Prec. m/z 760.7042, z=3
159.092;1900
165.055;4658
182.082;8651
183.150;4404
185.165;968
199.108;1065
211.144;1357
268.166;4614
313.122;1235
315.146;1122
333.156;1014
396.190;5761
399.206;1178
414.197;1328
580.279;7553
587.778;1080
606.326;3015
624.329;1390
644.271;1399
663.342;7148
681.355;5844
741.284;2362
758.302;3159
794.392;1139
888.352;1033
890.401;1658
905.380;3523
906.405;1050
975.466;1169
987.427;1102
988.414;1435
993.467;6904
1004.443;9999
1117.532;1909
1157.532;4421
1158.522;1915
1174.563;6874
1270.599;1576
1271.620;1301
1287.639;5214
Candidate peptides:
#1 NPGPDNYFVLGLPTGGTPLGMY | 90%
PTMs: none; Formula: C105H154N24O31S; Bond coverage: 9 of 21; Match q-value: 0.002; From protein: Glucosamine-6-phosphate isomerase (NEMVEDRAFT_v1g180131, A7RND1); Organism: Nematostella vectensis; Precursor neutral mass: 2279.091 Da; Peptide ends: one end was not made by the enzyme
Labelled peaks:
mz,ion
182.082,y1
183.150,internal LP-CO
199.108,internal PT
211.144,internal LP
268.166,internal GLP
313.122,y2
399.206,internal PLGM
414.197,internal PTGGT
580.279,y5
644.271,internal PGPDNY
741.284,b7-NH3
758.302,b7
888.352,b8-NH3
905.380,b8
975.466,y10-H2O
987.427,b9-NH3
993.467,y10
1004.443,b9
1117.532,b10
1157.532,b11-NH3
1174.563,b11
1270.599,b12-NH3
1287.639,b12

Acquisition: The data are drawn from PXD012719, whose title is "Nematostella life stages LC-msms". Species of origin: Nematostella vectensis. Enzyme: trypsin. Spectrometer: Q Exactive. The software merged each recognised isotope cluster into one peak at charge 1.